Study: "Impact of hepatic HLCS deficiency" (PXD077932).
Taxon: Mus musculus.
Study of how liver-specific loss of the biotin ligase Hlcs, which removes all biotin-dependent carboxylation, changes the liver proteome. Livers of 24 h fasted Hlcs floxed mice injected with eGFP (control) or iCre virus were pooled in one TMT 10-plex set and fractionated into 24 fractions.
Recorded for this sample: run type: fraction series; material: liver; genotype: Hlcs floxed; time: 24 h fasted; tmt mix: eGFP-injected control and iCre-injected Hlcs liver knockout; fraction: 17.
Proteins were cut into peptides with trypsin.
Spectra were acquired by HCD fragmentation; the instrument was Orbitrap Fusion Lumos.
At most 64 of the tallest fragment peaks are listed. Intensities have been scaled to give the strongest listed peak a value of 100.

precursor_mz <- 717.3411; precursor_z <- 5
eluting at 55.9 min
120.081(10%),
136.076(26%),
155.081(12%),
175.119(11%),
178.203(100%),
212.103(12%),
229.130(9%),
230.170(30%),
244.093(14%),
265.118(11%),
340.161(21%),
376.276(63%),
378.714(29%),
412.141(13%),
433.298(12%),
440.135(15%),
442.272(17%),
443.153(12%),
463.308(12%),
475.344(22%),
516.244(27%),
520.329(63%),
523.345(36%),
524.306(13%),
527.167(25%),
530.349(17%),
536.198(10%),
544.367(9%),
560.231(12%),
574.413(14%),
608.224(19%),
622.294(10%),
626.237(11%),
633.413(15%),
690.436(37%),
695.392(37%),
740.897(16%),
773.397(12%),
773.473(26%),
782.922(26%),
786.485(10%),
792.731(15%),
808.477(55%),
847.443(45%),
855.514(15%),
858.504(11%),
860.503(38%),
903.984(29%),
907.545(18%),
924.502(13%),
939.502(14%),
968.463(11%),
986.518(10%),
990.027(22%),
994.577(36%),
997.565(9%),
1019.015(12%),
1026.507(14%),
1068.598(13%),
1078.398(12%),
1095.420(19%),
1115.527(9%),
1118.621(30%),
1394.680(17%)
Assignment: SGNSDVYENEIPGGQYTNLHFQAHSM[+15.9949]GLGSK[+229.1629] 90%
Modified residues: oxidation on M26 and a TMT 6/10/11-plex tag on K31; Chemical formula: C151[13C]4H233N42[15N]O53S; Theoretical neutral mass: 3581.6684 Da; Share of listed intensity explained: 33%; Bonds covered: 8 of 30; Neutral mass: 3581.669 Da; Order not shown by the fragments: S1-V6, Y7-E10, I11-H24, S25-M26
Fragment assignments: 376.276 [y1] | 520.329 [y3] | 860.503 [y7-CH4SO] | 690.436 [y5] | 230.170 [intact tag] | 136.076 [Y immonium] | 773.473 [y6-CH4SO] | 340.161 [int(PGGQ)] | 1095.420 [b10] | 633.413 [y4] | 1068.598 [y9-CH4SO] | 924.502 [y7] | 560.231 [b6] | 463.308 [y2] | 1078.398 [b10-NH3] | 212.103 [int(PGG)] | 443.153 [b5-H2O] | 120.081 [F immonium] | 536.198 [int(YENE)] | 997.565 [y8-CH4SO]